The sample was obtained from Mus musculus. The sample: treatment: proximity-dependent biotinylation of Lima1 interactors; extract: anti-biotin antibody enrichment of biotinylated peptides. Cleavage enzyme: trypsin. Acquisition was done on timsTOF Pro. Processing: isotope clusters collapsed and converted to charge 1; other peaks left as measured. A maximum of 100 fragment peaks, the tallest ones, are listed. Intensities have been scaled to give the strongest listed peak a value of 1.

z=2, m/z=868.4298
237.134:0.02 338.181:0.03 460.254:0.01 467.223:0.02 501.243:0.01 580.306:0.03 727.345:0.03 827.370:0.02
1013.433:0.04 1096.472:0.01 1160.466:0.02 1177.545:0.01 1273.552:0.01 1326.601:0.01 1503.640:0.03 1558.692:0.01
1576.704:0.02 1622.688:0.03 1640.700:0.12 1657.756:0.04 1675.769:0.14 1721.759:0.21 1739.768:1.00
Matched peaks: 1177.545 (y10+); 460.254 (b4+)
First choice: AQFLVESESQNTVQR
Match confidence: 60%